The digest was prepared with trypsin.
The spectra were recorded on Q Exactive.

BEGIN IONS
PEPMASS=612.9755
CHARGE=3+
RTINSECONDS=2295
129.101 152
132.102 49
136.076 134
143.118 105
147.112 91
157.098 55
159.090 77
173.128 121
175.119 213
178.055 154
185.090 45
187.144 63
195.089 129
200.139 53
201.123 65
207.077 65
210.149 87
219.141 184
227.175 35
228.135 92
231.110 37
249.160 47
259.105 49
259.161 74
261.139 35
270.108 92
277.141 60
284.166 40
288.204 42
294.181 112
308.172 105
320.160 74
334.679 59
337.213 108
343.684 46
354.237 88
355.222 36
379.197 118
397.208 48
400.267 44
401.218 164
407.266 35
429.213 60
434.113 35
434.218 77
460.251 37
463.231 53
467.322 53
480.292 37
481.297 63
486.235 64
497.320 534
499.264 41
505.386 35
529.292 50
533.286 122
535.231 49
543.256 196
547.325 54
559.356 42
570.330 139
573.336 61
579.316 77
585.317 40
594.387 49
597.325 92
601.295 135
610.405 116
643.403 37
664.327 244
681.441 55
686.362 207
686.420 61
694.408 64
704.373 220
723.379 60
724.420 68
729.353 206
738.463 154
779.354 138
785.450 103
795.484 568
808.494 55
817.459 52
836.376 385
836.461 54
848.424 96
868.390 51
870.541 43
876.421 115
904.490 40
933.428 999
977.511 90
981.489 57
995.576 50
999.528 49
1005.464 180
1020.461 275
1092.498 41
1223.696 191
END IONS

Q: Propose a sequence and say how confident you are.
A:
- GHLPPTTISPGDMVC[+57.0215]VR, 0.99

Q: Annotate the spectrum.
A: y1 at 175.12, y3 at 434.22, y4 at 533.29, y5 at 664.33, y6 at 779.35, y7 at 836.38, y8 at 933.43, y9 at 1020.46, b2 at 195.09, b3 at 308.17, b7 at 704.37, b8 at 817.46, b9 at 904.49, b6-H2O at 585.32, b7-H2O at 686.36, b7-H2O(2+) at 343.68, PGD internal at 270.11, PPTT internal at 397.21, PPTTIS internal at 597.33
Further peaks fit a co-eluting peptide: RSIEDQFESI [z=2] - y1 at 132.10, b5 at 601.30, b6 at 729.35, b7 at 876.42, b8 at 1005.46, b9 at 1092.50